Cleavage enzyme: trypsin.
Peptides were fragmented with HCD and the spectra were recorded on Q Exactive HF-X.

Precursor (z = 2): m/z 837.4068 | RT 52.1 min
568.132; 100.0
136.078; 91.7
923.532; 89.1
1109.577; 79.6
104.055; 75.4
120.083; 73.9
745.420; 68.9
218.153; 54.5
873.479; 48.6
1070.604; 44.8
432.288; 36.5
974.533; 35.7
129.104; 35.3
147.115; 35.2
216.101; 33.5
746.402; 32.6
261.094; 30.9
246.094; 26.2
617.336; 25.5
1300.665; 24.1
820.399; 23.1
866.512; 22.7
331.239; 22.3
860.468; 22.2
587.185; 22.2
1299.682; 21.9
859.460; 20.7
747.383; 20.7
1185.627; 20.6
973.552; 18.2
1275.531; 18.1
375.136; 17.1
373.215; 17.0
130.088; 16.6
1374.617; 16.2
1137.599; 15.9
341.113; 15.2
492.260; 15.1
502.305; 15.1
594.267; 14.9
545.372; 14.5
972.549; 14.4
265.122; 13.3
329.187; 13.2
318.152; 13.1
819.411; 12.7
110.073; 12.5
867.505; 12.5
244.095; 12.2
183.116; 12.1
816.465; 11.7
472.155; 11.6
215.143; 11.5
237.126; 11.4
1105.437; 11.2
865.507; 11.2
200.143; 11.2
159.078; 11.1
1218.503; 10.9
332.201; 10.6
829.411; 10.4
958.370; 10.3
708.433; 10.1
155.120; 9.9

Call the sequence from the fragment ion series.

Precursor at m/z 837.4068 and 2+, hence neutral mass 1672.799 Da.

In the y series, reading runs from the C-terminus and begins at water plus a proton (19.018):
y1 147.115: +128.097 = K
y2 218.153: +71.038 = A
y3 331.239: +113.086 = L/I
y4 432.288: +101.049 = T
y5 545.372: +113.084 = L/I
y6 708.433: +163.061 = Y
y8 866.512: +158.079 = a gap that fits A + S, or G + T (order open)
y9 923.532: +57.020 = G
y10 1070.604: +147.072 = F
y11 1185.627: +115.023 = D
y12 1299.682: +114.055 = N
The last y ion falls 374.12 short of MH+, which corresponds to an unassigned stretch

Stepping through the b ions from the N-terminus, beginning from a proton (1.007):
b ion 246.094: +245.087 = a gap that fits M + N (order open)
b ion 375.136: +129.042 = E

Putting the steps together: <gap 245.087>ENDFG<gap 158.079>YLTLAK. This is not a full sequence. I and L are not distinguished.

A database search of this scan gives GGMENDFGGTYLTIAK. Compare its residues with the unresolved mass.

The gap of 245.087 is GGM, calculated 245.083.
The gap of 158.079 is GT, calculated 158.069.
Peptide mass: 1672.777 Da (calculated).

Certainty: 99%
Identified fragments: 147.12 (y1) | 218.15 (y2) | 331.24 (y3) | 432.29 (y4) | 545.37 (y5) | 708.43 (y6) | 866.51 (y8) | 923.53 (y9) | 1070.60 (y10) | 1185.63 (y11) | 1299.68 (y12) | 246.09 (b3) | 375.14 (b4) | 129.10 (y1-H2O) | 130.09 (y1-NH3) | 200.14 (y2-H2O) | 472.16 (b5-NH3) | 587.19 (b6-NH3) | 159.08 (int GT) | 215.14 (int LT) | 216.10 (int GGT) | 237.13 (int TY-CO) | 244.10 (int EN) | 261.09 (int ME) | 265.12 (int TY) | 104.06 (Imm-M) | 120.08 (Imm-F) | 136.08 (Imm-Y)